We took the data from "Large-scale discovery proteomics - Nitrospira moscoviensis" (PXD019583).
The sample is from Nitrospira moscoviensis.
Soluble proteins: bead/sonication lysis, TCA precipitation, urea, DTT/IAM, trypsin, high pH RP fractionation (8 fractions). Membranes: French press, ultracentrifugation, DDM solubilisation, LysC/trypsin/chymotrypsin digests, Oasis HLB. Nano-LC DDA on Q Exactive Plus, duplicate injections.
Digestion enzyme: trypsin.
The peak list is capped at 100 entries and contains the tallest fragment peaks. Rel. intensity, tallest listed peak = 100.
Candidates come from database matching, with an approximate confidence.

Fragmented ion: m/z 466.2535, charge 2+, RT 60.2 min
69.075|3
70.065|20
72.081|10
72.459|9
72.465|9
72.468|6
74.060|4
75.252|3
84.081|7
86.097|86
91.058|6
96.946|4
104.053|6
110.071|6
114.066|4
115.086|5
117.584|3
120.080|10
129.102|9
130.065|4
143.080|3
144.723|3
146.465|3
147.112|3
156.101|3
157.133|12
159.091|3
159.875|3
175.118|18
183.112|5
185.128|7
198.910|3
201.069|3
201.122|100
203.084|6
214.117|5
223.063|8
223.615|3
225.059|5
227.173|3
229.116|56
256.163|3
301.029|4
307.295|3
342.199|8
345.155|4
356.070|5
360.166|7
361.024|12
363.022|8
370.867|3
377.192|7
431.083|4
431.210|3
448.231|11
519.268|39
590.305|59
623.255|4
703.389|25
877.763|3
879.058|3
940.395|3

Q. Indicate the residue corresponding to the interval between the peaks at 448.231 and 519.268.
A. The step is 71.037; alanine (A) has residue mass 71.037 and matches it.

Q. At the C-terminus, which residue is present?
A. That is arginine (R).

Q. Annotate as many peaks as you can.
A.
175.118,y1 +R
377.192,y3 +MA
448.231,y4 +A
519.268,y5 +A
590.305,y6 +A
703.389,y7 +L
229.116,b2 +DL
342.199,b3 +L
360.166,y3-NH3
201.122,a2
115.086,AA-CO internal
143.080,AA internal
157.133,LA-CO internal
185.128,LA internal
203.084,AM internal
214.117,AAA internal
227.173,LL internal
256.163,LAA internal
345.155,AAAM internal
86.097,imm(L/I)
104.053,imm(M)

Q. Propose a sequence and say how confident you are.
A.
#1 DLLAAAMAR 0.99

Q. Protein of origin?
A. histidine kinase (NITMOv2_1112, A0A0K2G9B4), residues 205 to 213.

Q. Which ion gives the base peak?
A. m/z 201.122, ion a2, the first 2 residues (DL), charge 1+, minus CO.

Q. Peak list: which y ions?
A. y1, y3, y4, y5, y6 and y7.

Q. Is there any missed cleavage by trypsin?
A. Zero.